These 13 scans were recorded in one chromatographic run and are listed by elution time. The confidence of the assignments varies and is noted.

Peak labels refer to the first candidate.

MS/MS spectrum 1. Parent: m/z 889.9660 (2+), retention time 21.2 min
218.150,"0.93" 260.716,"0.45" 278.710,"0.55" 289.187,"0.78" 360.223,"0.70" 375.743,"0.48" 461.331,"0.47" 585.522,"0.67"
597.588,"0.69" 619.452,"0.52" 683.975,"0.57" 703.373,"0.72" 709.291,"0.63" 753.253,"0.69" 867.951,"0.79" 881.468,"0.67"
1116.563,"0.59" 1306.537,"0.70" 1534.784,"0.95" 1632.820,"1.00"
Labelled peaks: 218.150 is y2 +AK; 289.187 is y3 +A; 360.223 is y4 +A; 703.373 is b7; 1632.820 is b18
Possible sequences:
1. TTAATTRPGTATSTTAAAK, probability 0.90
Precursor mass error: +0.2 ppm
Matched intensity: 30%
Organism: Chaetomium thermophilum
Order not fixed by the main ion series: T1-R7, P8-T15

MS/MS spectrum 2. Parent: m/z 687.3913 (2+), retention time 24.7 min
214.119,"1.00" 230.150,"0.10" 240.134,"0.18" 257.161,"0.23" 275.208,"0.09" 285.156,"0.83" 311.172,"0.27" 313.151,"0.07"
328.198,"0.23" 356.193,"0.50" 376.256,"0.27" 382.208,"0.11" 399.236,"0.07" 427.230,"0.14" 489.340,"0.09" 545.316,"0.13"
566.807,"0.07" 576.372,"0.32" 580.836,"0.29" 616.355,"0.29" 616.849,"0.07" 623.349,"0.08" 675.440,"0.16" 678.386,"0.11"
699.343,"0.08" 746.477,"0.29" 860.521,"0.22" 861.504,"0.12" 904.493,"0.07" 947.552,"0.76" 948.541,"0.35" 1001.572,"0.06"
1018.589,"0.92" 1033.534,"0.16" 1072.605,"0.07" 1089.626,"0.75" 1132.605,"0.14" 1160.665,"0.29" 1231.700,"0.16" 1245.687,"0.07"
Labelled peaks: 275.208 is y2 +KK; 376.256 is y3 +T; 489.340 is y4 +I; 576.372 is y5 +S; 675.440 is y6 +V; 746.477 is y7 +A; 860.521 is y8 +N; 947.552 is y9 +S; 1018.589 is y10 +A; 1089.626 is y11 +A; 545.316 is y11 2+; 1160.665 is y12 +A; 580.836 is y12 2+; 1231.700 is y13 +A; 616.355 is y13 2+; 214.119 is b3 +AAA; 285.156 is b4 +A; 356.193 is b5 +A; 427.230 is b6 +A; 699.343 is b9 +SNA; 1072.605 is y11-NH3; 257.161 is a4; 328.198 is a5; 399.236 is a6; 678.386 is precursor-H2O 2+; 230.150 is internal TK
Possible sequences:
1. AAAAAASNAVSITKK, probability 0.99
Precursor mass error: +0.5 ppm
Matched intensity: 82%
Organism: Chaetomium thermophilum
Order not fixed by the main ion series: none

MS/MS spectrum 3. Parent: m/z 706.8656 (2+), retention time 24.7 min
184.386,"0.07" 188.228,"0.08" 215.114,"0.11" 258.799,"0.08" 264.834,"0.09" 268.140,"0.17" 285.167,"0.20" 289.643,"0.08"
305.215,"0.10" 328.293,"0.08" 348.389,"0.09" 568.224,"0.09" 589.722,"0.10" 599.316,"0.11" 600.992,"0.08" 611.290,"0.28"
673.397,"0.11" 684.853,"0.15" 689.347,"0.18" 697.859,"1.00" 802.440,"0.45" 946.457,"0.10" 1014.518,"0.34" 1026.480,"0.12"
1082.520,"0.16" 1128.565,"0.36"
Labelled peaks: 673.397 is y6; 802.440 is y7 +E; 1014.518 is y9 +PD; 1128.565 is y10 +N; 285.167 is b2 +QR; 611.290 is b5 +NPD; 1082.520 is b9; 215.114 is y2-NH3; 268.140 is b2-NH3; 697.859 is precursor-H2O 2+
Possible sequences:
1. QRNPDETIQVGR, probability 0.90
Precursor mass error: -0.1 ppm
Matched intensity: 67%
Organism: Chaetomium thermophilum
Order not fixed by the main ion series: Q1-R2, P4-D5, T7-Q9, V10-R12

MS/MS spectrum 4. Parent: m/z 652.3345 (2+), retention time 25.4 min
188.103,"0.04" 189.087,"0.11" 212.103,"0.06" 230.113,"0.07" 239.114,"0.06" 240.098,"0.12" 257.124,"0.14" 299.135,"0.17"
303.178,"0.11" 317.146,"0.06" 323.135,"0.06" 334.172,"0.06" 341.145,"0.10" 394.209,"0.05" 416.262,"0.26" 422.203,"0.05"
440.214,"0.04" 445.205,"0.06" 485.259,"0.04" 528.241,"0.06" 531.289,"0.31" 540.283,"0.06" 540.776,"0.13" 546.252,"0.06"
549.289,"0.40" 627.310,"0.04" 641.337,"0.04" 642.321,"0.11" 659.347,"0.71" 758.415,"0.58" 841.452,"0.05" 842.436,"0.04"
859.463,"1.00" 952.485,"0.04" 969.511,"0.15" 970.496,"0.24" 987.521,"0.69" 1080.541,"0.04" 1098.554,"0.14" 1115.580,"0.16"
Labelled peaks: 303.178 is y2 +QR; 416.262 is y3 +L; 531.289 is y4 +D; 659.347 is y5 +Q; 758.415 is y6 +V; 859.463 is y7 +T; 987.521 is y8 +Q; 1115.580 is y9 +Q; 189.087 is b2 +ST; 317.146 is b3 +Q; 445.205 is b4 +Q; 546.252 is b5 +T; 641.337 is y5-H2O; 642.321 is y5-NH3; 841.452 is y7-H2O; 842.436 is y7-NH3; 969.511 is y8-H2O; 970.496 is y8-NH3; 485.259 is y8-H2O 2+; 1098.554 is y9-NH3; 549.289 is y9-H2O 2+; 299.135 is b3-H2O; 528.241 is b5-H2O; 627.310 is b6-H2O; 212.103 is internal TQ-H2O; 230.113 is internal TQ; 257.124 is internal QQ
Possible sequences:
1. STQQTVQDLQR, probability 0.99
Precursor mass error: +1.3 ppm
Matched intensity: 87%
Organism: Chaetomium thermophilum
Order not fixed by the main ion series: S1-T2, Q10-R11

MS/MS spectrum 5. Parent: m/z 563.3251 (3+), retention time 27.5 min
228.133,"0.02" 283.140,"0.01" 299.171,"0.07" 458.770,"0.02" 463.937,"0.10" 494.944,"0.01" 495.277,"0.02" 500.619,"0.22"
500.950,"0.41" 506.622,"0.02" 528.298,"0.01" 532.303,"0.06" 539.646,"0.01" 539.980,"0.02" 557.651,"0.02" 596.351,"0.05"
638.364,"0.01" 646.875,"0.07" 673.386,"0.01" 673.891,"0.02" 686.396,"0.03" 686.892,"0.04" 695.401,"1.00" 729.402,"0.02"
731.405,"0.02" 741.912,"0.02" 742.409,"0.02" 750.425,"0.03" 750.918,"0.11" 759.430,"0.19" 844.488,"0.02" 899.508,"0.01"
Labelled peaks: 458.770 is y8 2+; 532.303 is y9 2+ +F; 596.351 is y10 2+ +K; 646.875 is y11 2+ +T; 695.401 is y12 2+ +P; 463.937 is y12 3+; 759.430 is y13 2+ +Q; 506.622 is y13 3+; 539.646 is y14 3+ +V; 299.171 is b3 +AVQ; 528.298 is y4-H2O; 729.402 is y6-NH3; 899.508 is y8-NH3; 638.364 is y11-NH3 2+; 686.396 is y12-H2O 2+; 686.892 is y12-NH3 2+; 750.425 is y13-H2O 2+; 750.918 is y13-NH3 2+; 557.651 is precursor-NH3 3+; 844.488 is precursor 2+; 228.133 is internal VQ; 539.980 is y14 3+ iso1
Possible sequences:
1. AVQPTKFAVTVRQSR, probability 0.90
Precursor mass error: +0.3 ppm
Matched intensity: 72%
Organism: Chaetomium thermophilum
Order not fixed by the main ion series: A8-R15

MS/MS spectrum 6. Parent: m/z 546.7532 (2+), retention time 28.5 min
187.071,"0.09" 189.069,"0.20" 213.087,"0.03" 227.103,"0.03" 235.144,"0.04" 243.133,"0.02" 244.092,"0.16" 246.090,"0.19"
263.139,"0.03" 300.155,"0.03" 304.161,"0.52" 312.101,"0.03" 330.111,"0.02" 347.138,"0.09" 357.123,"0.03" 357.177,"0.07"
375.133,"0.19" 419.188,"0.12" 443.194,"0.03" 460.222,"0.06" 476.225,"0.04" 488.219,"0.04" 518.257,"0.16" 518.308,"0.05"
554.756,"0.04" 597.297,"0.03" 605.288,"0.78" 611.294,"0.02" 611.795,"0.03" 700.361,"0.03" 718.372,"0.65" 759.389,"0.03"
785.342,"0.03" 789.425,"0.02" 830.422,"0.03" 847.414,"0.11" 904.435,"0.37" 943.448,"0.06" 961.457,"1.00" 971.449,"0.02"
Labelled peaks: 304.161 is y2 +ER; 419.188 is y3 +D; 518.257 is y4 +V; 605.288 is y5 +S; 718.372 is y6 +L; 847.414 is y7 +E; 904.435 is y8 +G; 961.457 is y9 +G; 189.069 is b2 +MG; 246.090 is b3 +G; 375.133 is b4 +E; 488.219 is b5 +L; 700.361 is y6-H2O; 943.448 is y9-H2O; 357.123 is b4-H2O; 347.138 is a4; 460.222 is a5; 187.071 is internal GE; 243.133 is internal EL; 244.092 is internal GGE; 300.155 is internal GEL; 357.177 is internal GGEL
Possible sequences:
1. MGGELSVDER, probability 0.99
Precursor mass error: +0.1 ppm
Matched intensity: 90%
Organism: Chaetomium thermophilum
Order not fixed by the main ion series: E9-R10

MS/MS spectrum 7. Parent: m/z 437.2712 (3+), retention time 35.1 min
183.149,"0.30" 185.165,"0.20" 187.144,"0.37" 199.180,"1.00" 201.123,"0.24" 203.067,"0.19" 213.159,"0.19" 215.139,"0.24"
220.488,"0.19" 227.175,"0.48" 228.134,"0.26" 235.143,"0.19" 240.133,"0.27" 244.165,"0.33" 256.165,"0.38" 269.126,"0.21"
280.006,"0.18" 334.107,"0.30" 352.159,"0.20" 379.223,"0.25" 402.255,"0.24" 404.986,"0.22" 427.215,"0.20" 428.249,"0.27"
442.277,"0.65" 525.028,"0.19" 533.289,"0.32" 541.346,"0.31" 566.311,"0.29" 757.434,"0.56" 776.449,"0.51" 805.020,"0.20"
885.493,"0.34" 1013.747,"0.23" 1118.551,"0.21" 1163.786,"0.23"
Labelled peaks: 757.434 is y7; 379.223 is y7 2+; 885.493 is y9 +GA; 227.175 is b2 +II; 199.180 is a2; 228.134 is internal VGA; 240.133 is internal APA; 256.165 is internal VVG
Possible sequences:
1. IIVVGAPAAWKGK, probability 0.90
Precursor mass error: -0.0 ppm
Matched intensity: 32%
Organism: Chaetomium thermophilum
Order not fixed by the main ion series: G5-A6, P7-K13

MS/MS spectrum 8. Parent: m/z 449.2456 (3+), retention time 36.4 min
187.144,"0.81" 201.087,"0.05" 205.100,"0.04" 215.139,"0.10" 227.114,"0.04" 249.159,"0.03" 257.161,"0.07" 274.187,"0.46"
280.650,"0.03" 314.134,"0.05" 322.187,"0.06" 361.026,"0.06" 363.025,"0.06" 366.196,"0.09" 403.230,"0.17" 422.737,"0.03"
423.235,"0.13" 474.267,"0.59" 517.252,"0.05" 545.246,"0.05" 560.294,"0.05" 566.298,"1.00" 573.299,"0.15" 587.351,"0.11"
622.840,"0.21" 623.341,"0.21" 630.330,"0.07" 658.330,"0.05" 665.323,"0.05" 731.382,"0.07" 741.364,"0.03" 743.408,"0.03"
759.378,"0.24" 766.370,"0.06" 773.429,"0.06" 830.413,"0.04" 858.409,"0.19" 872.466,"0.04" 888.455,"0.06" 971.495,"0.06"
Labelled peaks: 274.187 is y2 +VR; 403.230 is y3 +E; 474.267 is y4 +A; 587.351 is y5 +L; 773.429 is y6 +W; 888.455 is y7 +D; 566.298 is y9 2+ +SR; 622.840 is y10 2+ +L; 215.139 is b2 +TL; 573.299 is b5 +SRD; 759.378 is b6 +W; 872.466 is b7 +L; 257.161 is y2-NH3; 741.364 is b6-H2O; 187.144 is a2; 731.382 is a6; 201.087 is internal AE; 545.246 is internal SRDW; 623.341 is y10 2+ iso1
Possible sequences:
1. TLSRDWLAEVR, probability 0.99
Precursor mass error: -0.0 ppm
Matched intensity: 78%
Organism: Chaetomium thermophilum
Order not fixed by the main ion series: S3-R4, V10-R11

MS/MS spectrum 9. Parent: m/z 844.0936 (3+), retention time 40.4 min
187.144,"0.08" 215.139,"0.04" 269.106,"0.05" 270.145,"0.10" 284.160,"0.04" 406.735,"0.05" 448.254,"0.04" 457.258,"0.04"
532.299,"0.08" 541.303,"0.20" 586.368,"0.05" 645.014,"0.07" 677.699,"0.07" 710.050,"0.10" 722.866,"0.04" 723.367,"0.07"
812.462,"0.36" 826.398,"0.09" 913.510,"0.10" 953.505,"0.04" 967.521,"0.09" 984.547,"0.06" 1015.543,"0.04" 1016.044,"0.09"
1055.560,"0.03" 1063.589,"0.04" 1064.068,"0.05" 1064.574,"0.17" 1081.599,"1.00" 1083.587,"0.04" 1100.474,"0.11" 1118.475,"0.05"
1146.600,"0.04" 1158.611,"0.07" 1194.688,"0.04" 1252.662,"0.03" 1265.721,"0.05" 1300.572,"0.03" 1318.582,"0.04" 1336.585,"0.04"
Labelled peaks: 586.368 is y5; 812.462 is y7 +PE; 406.735 is y7 2+; 913.510 is y8 +T; 457.258 is y8 2+; 984.547 is y9 +A; 1081.599 is y10 +P; 541.303 is y10 2+; 1194.688 is y11 +I; 1265.721 is y12 +A; 1118.475 is b11; 1336.585 is b13 +FA; 448.254 is y8-H2O 2+; 967.521 is y9-NH3; 1063.589 is y10-H2O; 1064.574 is y10-NH3; 532.299 is y10-H2O 2+; 284.160 is b3-H2O; 1100.474 is b11-H2O; 1318.582 is b13-H2O; 270.145 is internal PAT
Possible sequences:
1. LSTGLDDEEASFAIPATPESVRPK, probability 0.90
Precursor mass error: -0.4 ppm
Matched intensity: 72%
Organism: Chaetomium thermophilum
Order not fixed by the main ion series: L1-S11, P18-E19, S20-K24

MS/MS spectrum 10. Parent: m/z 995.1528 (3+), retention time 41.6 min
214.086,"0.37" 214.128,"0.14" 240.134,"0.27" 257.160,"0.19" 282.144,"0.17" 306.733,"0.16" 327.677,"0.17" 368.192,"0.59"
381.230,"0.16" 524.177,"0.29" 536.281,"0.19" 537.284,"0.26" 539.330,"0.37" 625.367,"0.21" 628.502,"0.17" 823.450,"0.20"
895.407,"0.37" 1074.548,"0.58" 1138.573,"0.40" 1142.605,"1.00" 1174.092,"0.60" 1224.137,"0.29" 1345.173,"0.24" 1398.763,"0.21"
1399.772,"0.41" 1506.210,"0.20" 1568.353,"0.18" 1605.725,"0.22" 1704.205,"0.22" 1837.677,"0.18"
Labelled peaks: 823.450 is y7; 1074.548 is y20 2+; 1138.573 is y22 2+ +GA; 1174.092 is y23 2+ +A; 1345.173 is y26 2+ +NDI; 524.177 is b4
Possible sequences:
1. FM[+15.9949]NDIAGAPELGSTGRGNDLQIGTYLEK, probability 0.60

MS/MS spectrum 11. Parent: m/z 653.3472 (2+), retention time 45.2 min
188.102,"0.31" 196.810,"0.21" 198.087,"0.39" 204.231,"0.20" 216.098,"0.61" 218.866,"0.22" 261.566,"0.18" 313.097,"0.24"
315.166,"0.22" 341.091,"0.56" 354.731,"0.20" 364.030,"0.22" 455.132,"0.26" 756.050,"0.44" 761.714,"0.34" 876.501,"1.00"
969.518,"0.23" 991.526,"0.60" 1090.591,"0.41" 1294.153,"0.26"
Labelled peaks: 876.501 is y7; 991.526 is y8 +D; 1090.591 is y9 +V; 216.098 is b2 +NT; 315.166 is b3 +V; 198.087 is b2-H2O; 188.102 is a2
Possible sequences:
1. NTVDPMIQFLK, probability 0.90
Precursor mass error: -0.0 ppm
Matched intensity: 50%
Organism: Chaetomium thermophilum
Order not fixed by the main ion series: N1-T2, P5-K11

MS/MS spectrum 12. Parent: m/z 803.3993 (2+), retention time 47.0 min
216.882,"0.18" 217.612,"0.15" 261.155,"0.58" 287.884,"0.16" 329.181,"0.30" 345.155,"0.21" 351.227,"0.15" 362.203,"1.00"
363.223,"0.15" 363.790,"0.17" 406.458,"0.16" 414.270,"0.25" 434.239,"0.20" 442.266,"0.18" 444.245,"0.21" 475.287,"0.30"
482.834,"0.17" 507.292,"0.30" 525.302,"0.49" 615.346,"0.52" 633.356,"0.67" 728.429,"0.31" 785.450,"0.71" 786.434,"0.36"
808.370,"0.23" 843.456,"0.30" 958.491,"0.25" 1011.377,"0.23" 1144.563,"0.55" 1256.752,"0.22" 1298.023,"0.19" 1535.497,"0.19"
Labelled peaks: 615.346 is y5; 728.429 is y6 +I; 843.456 is y7 +D; 958.491 is y8 +D; 1144.563 is y9 +W; 345.155 is b3-H2O
Possible sequences:
1. FTNVWDDIPEITR, probability 0.90
Precursor mass error: +0.4 ppm
Matched intensity: 21%
Organism: Chaetomium thermophilum
Order not fixed by the main ion series: F1-V4, P9-R13

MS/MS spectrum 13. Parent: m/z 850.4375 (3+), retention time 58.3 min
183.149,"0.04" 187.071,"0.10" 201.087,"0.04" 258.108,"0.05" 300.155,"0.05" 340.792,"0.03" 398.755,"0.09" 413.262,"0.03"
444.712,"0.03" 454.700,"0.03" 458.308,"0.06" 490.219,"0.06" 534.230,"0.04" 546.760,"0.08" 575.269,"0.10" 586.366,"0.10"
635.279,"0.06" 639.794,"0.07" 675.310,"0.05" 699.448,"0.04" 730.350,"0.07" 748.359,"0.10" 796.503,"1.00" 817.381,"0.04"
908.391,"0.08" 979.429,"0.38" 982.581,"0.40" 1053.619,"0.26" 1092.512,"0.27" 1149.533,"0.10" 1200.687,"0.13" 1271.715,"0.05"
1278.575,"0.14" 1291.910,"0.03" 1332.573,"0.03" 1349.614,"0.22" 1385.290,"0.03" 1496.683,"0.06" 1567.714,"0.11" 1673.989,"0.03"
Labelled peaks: 458.308 is y4; 586.366 is y5 +Q; 699.448 is y6 +I; 796.503 is y7 +P; 398.755 is y7 2+; 982.581 is y8 +W; 1053.619 is y9 +A; 1200.687 is y10 +F; 1271.715 is y11 +A; 534.230 is b5; 635.279 is b6 +T; 748.359 is b7 +I; 908.391 is b8 +C[+57.0215]; 454.700 is b8 2+; 979.429 is b9 +A; 490.219 is b9 2+; 1092.512 is b10 +L; 546.760 is b10 2+; 1149.533 is b11 +G; 575.269 is b11 2+; 1278.575 is b12 +E; 639.794 is b12 2+; 1349.614 is b13 +A; 675.310 is b13 2+; 1496.683 is b14 +F; 1567.714 is b15 +A; 730.350 is b7-H2O; 187.071 is internal EG; 201.087 is internal EA; 258.108 is internal GEA; 300.155 is internal LGE
Possible sequences:
1. [-17.0265]-QVEGHTIC[+57.0215]ALGEAFAWPIQGLIR, probability 0.99
Precursor mass error: +0.4 ppm
Matched intensity: 93%
Organism: Chaetomium thermophilum
Order not fixed by the main ion series: Q1-H5, G20-R23

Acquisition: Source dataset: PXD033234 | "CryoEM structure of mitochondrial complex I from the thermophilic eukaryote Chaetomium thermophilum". Sample source (organism): Thermochaetoides thermophila. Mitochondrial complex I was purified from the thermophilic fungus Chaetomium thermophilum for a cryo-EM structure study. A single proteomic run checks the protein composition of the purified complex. Purified complex I reduced with TCEP, alkylated with IAA, digested on S-Trap, C18 desalted; nanoLC on 50 cm C18 column, 45 min gradient, Orbitrap Fusion Lumos data-dependent HCD. Sample details: material: purified mitochondrial complex I. Digested with trypsin. For these measurements the instrument was Orbitrap Fusion Lumos and fragmentation was done by HCD.